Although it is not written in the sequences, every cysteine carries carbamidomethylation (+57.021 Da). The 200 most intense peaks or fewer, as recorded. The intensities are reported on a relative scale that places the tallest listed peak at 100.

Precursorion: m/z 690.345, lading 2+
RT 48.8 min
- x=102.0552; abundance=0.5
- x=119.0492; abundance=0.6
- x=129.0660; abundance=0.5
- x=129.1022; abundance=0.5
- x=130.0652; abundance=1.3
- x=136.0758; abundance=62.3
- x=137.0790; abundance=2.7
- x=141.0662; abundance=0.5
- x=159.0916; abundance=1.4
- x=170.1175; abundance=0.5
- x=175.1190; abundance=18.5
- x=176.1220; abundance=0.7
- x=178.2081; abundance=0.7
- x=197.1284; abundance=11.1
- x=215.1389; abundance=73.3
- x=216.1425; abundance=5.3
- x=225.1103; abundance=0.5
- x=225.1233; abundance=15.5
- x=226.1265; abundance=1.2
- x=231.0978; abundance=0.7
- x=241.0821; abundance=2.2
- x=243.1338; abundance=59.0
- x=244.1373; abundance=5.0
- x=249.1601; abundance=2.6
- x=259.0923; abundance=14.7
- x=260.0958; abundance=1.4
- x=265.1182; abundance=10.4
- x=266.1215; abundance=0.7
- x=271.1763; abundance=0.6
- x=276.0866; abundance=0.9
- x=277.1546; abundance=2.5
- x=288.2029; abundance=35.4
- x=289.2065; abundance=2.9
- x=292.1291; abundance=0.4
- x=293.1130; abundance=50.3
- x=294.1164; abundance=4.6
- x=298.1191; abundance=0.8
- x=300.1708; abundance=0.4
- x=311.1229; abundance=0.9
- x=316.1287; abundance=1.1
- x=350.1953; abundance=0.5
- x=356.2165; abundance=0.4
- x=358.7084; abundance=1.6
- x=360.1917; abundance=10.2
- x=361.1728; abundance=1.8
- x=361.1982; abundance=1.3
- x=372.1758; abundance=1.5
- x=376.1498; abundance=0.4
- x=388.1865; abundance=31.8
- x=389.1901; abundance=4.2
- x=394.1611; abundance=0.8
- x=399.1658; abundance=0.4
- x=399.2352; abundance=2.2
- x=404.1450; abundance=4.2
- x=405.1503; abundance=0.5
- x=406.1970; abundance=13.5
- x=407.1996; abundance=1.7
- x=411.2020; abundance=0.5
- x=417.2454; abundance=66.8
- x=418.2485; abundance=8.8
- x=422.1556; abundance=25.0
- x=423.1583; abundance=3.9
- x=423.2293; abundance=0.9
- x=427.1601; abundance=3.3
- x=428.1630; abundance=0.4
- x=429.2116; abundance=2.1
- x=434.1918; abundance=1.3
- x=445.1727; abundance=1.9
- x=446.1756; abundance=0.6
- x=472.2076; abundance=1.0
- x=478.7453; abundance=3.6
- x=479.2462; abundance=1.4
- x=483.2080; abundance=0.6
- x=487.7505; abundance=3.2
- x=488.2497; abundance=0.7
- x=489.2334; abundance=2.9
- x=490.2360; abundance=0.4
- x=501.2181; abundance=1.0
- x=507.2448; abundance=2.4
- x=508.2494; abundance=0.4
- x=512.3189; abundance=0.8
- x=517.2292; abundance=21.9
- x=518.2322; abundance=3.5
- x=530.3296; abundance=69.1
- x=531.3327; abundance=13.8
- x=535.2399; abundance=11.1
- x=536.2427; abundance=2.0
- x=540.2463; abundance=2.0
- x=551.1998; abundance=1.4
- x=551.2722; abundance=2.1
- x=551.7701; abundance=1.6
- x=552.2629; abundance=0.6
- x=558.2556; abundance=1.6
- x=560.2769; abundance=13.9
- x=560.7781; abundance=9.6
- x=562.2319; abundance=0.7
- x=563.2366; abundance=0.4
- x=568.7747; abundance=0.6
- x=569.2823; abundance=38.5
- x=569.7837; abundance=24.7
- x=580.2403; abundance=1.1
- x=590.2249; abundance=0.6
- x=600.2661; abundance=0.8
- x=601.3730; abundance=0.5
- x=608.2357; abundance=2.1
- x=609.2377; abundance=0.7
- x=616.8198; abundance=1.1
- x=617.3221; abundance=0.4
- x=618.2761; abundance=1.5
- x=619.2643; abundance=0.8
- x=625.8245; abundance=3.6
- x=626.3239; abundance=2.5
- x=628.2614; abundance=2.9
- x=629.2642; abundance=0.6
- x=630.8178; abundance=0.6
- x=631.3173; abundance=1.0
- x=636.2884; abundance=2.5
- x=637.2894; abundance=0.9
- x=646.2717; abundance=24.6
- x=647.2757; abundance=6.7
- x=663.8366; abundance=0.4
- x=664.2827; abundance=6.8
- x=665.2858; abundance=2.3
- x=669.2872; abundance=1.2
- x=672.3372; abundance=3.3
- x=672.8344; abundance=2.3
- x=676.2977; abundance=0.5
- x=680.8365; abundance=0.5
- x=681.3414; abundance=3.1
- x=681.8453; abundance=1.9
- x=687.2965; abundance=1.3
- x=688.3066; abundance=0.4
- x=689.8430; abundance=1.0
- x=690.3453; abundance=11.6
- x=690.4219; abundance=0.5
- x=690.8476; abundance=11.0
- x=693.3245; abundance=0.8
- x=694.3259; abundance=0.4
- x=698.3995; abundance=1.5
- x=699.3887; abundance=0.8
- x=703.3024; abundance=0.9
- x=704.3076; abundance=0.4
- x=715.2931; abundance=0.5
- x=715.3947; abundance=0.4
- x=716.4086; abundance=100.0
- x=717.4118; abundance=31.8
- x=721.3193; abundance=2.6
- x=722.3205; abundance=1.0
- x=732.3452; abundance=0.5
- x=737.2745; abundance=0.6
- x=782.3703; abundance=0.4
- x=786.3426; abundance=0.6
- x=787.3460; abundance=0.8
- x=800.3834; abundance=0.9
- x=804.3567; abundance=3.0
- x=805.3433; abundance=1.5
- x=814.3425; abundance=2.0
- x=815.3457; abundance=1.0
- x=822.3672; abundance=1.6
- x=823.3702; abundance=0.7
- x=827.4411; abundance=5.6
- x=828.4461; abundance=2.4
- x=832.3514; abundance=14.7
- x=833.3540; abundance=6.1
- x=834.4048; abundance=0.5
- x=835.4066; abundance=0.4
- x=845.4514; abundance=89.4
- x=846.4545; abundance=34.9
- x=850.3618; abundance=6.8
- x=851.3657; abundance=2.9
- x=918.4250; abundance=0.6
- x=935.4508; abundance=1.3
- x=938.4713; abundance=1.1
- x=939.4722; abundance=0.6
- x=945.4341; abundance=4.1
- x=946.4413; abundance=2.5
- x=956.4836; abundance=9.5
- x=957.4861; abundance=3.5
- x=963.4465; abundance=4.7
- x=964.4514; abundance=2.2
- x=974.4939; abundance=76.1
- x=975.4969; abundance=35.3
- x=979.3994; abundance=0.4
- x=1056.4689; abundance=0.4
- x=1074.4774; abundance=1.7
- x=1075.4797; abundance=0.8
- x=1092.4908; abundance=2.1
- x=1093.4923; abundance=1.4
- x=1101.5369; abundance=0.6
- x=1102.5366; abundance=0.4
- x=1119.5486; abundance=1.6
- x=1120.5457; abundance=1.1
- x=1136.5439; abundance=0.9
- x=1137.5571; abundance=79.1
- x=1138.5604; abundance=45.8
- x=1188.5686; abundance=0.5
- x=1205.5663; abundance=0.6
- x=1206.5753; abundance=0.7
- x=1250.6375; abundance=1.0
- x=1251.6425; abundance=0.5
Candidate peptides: {"ELYEEWLELR": "secure"}
Monoisotopic mass: 1378.6769 Da | Share of listed intensity explained: 94% | Bonds covered: 9 of 9 | Neutral mass: 1378.675 Da | Residues the ladder does not order: none
Ions assigned: [(175.1190, "y1"), (288.2029, "y2"), (417.2454, "y3"), (530.3296, "y4"), (716.4086, "y5"), (358.7084, "y5++"), (845.4514, "y6"), (423.2293, "y6++"), (974.4939, "y7"), (487.7505, "y7++"), (1137.5571, "y8"), (569.2823, "y8++"), (1250.6375, "y9"), (625.8245, "y9++"), (243.1338, "b2"), (406.1970, "b3"), (535.2399, "b4"), (664.2827, "b5"), (850.3618, "b6"), (963.4465, "b7"), (1092.4908, "b8"), (1205.5663, "b9"), (271.1763, "y2-NH3"), (399.2352, "y3-H2O"), (512.3189, "y4-H2O"), (698.3995, "y5-H2O"), (699.3887, "y5-NH3"), (350.1953, "y5-NH3++"), (827.4411, "y6-H2O"), (956.4836, "y7-H2O"), (478.7453, "y7-H2O++"), (1119.5486, "y8-H2O"), (560.2769, "y8-H2O++"), (616.8198, "y9-H2O++"), (225.1233, "b2-H2O"), (388.1865, "b3-H2O"), (517.2292, "b4-H2O"), (646.2717, "b5-H2O"), (832.3514, "b6-H2O"), (945.4341, "b7-H2O"), (1074.4774, "b8-H2O"), (102.0552, "a1"), (215.1389, "a2"), (507.2448, "a4"), (636.2884, "a5"), (822.3672, "a6"), (935.4508, "a7"), (681.3414, "precursor-H2O++"), (690.3453, "precursor++"), (231.0978, "internal EE-CO"), (241.0821, "internal EE-H2O"), (249.1601, "internal LY-CO"), (259.0923, "internal EE"), (265.1182, "internal YE-CO"), (277.1546, "internal LY"), (293.1130, "internal YE"), (298.1191, "internal EW-H2O"), (300.1708, "internal WL"), (316.1287, "internal EW"), (356.2165, "internal LEL"), (404.1450, "internal YEE-H2O"), (411.2020, "internal EWL-H2O"), (422.1556, "internal YEE"), (427.1601, "internal EEW-H2O"), (429.2116, "internal EWL"), (445.1727, "internal EEW"), (558.2556, "internal EEWL"), (608.2357, "internal YEEW"), (136.0758, "Y immonium"), (159.0916, "W immonium"), (137.0790, "Y immonium iso1"), (176.1220, "y1 iso1"), (216.1425, "a2 iso1"), (226.1265, "b2-H2O iso1"), (244.1373, "b2 iso1"), (260.0958, "internal EE iso1"), (266.1215, "internal YE-CO iso1"), (289.2065, "y2 iso1"), (294.1164, "internal YE iso1"), (389.1901, "b3-H2O iso1"), (405.1503, "internal YEE-H2O iso1"), (407.1996, "b3 iso1"), (418.2485, "y3 iso1"), (423.1583, "internal YEE iso1"), (428.1630, "internal EEW-H2O iso1"), (446.1756, "internal EEW iso1"), (479.2462, "y7-H2O++ iso1"), (488.2497, "y7++ iso1"), (508.2494, "a4 iso1"), (518.2322, "b4-H2O iso1"), (531.3327, "y4 iso1"), (536.2427, "b4 iso1"), (560.7781, "y8-H2O++ iso1"), (569.7837, "y8++ iso1"), (609.2377, "internal YEEW iso1"), (617.3221, "y9-H2O++ iso1"), (626.3239, "y9++ iso1"), (637.2894, "a5 iso1"), (647.2757, "b5-H2O iso1"), (665.2858, "b5 iso1"), (681.8453, "precursor-H2O++ iso1"), (690.8476, "precursor++ iso1"), (717.4118, "y5 iso1"), (823.3702, "a6 iso1"), (828.4461, "y6-H2O iso1"), (833.3540, "b6-H2O iso1"), (846.4545, "y6 iso1"), (851.3657, "b6 iso1"), (946.4413, "b7-H2O iso1"), (957.4861, "y7-H2O iso1"), (964.4514, "b7 iso1"), (975.4969, "y7 iso1"), (1075.4797, "b8-H2O iso1"), (1093.4923, "b8 iso1"), (1120.5457, "y8-H2O iso1"), (1138.5604, "y8 iso1"), (1206.5753, "b9 iso1"), (1251.6425, "y9 iso1")]

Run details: Recorded for this sample: run type: standard. MS/MS fragmentation: HCD. Source: synthetic peptides.